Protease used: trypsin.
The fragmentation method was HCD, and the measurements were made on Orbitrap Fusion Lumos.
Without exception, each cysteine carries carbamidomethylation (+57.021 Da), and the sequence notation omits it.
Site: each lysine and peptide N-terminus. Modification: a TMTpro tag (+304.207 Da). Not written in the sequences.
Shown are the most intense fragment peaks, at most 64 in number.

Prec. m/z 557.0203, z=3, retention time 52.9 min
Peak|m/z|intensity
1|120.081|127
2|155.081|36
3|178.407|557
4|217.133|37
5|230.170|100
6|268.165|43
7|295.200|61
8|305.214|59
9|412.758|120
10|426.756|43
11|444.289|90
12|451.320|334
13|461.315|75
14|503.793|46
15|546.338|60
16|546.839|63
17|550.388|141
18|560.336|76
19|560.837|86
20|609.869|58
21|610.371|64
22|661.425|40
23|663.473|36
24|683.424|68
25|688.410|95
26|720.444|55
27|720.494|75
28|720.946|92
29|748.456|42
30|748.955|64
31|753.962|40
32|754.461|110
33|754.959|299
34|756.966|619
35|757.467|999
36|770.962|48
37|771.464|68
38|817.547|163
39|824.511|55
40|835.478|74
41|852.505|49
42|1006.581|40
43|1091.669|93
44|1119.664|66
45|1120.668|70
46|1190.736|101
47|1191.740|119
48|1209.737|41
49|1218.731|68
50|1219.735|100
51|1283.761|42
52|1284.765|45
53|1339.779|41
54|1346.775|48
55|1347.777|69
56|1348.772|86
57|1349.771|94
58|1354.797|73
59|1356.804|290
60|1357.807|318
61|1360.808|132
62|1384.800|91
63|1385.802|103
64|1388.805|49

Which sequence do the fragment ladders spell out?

With a charge of 3+, the precursor at m/z 557.0203 amounts to 1668.039 Da as a neutral molecule.

We read the y series from the C-terminus, starting from water plus a proton (19.018):
y1 451.320: +432.302 = K(+304.21)
y2 550.388: +99.068 = V
y3 663.473: +113.085 = L/I
y4 720.494: +57.021 = G
y5 817.547: +97.053 = P
Step from the last y ion to MH+: 851.50 = an unread stretch

We read the b series from the N-terminus, starting from a proton (1.007):
b1 461.315: +460.308 = R with the terminal +304.21
b? 852.505: +391.190 = an unread stretch
b? 1006.581: +154.076 = a gap that could be G + P
b? 1119.664: +113.083 = L/I
b? 1218.731: +99.067 = V
The gap from the last b ion to the whole peptide (MH+, less water) is 432.30, which corresponds to K(+304.21)

From these steps alone: R[391.190 Da]PGLVK. L = Leu or Ile.

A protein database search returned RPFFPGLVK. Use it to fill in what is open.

PFF weighs 391.190, for the gap of 391.190.
Calculated mass 1668.037 Da; observed 1668.039 Da.

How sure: 0.99
Fragment matches:
  120.081 immonium F
  268.165 int. PGL
  305.214 intact tag
  426.756 b4++
  451.320 y1
  461.315 b1
  503.793 b6++
  550.388 y2
  560.336 b7++
  560.837 b7++ isotope
  609.869 b8++
  610.371 b8++ isotope
  663.473 y3
  688.410 b3-NH3
  720.494 y4
  817.547 y5
  824.511 a4
  835.478 b4-NH3
  852.505 b4
  1006.581 b6
  1091.669 a7
  1119.664 b7
  1120.668 b7 isotope
  1190.736 a8
  1191.740 a8 isotope
  1218.731 b8
  1219.735 b8 isotope